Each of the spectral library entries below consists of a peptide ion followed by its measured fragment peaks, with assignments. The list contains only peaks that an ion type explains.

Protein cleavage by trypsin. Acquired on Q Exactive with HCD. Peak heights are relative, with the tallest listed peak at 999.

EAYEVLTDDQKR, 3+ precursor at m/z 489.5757
- pk 136.075 999 [imm(Y)]
- pk 762.372 342 [y6+]
- pk 175.118 189 [y1+]
- pk 381.688 182 [y6++]
- pk 875.458 179 [y7+]
- pk 661.322 165 [y5+]
- pk 438.230 152 [y7++]
- pk 546.299 127 [y4+]
- pk 431.271 100 [y3+]
- pk 173.092 98 [a2+]
Conf.: 99%

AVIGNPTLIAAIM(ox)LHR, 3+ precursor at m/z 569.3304
- pk 143.118 999 [a2+]
- pk 171.112 569 [b2+]
- pk 827.455 454 [y7+]
- pk 175.118 338 [y1+]
- pk 763.459 315 [y7-CH4SO+]
- pk 876.541 238 [y8-CH4SO+]
- pk 756.418 194 [y6+]
- pk 312.190 166 [internal-PTL]
- pk 1053.614 142 [y9+]
- pk 110.072 133 [imm(H)]
- pk 181.098 131 [internal-PT-H2O]
- pk 626.865 125 [y11++ isotope]
- pk 685.380 121 [y5+]
- pk 626.365 120 [y11++]
- pk 199.107 111 [internal-PT]
- pk 294.180 105 [internal-PTL-H2O]
- pk 285.155 103 [internal-IGN]
- pk 692.417 99 [y6-CH4SO+]
- pk 572.292 98 [y4+]
Conf.: 99%